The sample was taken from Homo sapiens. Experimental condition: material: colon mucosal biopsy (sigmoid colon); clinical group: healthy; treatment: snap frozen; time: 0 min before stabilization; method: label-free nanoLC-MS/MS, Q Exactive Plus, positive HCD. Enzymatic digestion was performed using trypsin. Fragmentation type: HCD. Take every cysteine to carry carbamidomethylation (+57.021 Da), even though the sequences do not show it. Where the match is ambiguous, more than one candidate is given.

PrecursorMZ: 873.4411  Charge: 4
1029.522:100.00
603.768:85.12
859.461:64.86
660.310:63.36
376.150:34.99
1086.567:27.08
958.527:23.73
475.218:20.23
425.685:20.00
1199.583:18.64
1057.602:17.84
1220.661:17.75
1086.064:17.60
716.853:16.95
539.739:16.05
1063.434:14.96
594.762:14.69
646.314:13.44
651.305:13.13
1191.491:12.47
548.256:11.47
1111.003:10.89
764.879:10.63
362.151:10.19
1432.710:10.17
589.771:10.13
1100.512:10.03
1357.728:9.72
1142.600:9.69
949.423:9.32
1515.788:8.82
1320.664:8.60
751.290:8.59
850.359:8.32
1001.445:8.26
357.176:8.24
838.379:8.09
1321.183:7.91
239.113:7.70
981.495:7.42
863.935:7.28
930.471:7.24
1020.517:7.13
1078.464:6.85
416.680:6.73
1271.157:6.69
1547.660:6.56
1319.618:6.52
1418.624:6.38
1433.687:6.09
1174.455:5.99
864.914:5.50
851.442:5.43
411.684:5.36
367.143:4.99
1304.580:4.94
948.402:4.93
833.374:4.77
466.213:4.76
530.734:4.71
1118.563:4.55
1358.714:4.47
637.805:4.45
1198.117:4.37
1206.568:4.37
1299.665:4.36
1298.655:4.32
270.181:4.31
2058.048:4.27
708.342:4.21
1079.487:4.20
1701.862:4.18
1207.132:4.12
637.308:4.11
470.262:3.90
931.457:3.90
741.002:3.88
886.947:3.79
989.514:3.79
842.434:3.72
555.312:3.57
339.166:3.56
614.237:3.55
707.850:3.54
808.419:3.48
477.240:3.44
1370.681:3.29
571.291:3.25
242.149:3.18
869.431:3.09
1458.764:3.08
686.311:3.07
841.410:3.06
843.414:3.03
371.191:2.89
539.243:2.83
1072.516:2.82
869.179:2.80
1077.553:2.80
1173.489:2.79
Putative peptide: HTTCNHVVEQLLPTSAWGTHYVVPTLASQSR with an M+1 precursor, 90%
Modified residues: only the fixed ones; Calculated mass: 3488.7259 Da; Share of listed intensity explained: 71%; Backbone bonds with an ion: 21 of 30; Source protein: IgGFc-binding protein (FCGBP, Q9Y6R7); Protein's organism: Homo sapiens; Residues whose order the peaks leave open: H1-T2, T3-N5, P13-T14, P24-L26, S28-R31
Peak annotations:
- 239.11: b_2
- 242.15: int. QL
- 339.17: int. VEQ-H2O
- 357.18: int. VEQ
- 367.14: b_6-H2O++
- 371.19: int. EQL
- 376.15: b_6++
- 416.68: b_7-H2O++
- 425.69: b_7++
- 466.21: b_8-H2O++
- 470.26: int. VEQL
- 475.22: b_8++
- 477.24: y_4
- 530.73: b_9-H2O++
- 539.74: b_9++
- 594.76: b_10-H2O++
- 603.77: b_10++
- 614.24: b_5
- 651.31: b_11-H2O++
- 660.31: b_11++
- 707.85: b_12-H2O++
- 708.34: b_12-NH3++
- 716.85: b_12++
- 751.29: b_6
- 842.43: y_8-NH3
- 850.36: b_7
- 851.44: y_15++
- 859.46: y_8
- 886.95: y_16++
- 930.47: y_17++
- 949.42: b_8
- 958.53: y_9
- 981.50: b_26+++
- 1020.52: y_19-H2O++
- 1029.52: y_19++
- 1057.60: y_10
- 1077.55: y_20-NH3++
- 1078.46: b_9
- 1086.06: y_20++
- 1086.57: y_20++ 13C
- 1142.60: y_21++
- 1198.12: y_22-NH3++
- 1220.66: y_11
- 1271.16: y_23++
- 1319.62: b_11
- 1357.73: y_12
- 1432.71: b_12
- 1458.76: y_13
- 1515.79: y_14
- 1701.86: y_15
- 2058.05: y_19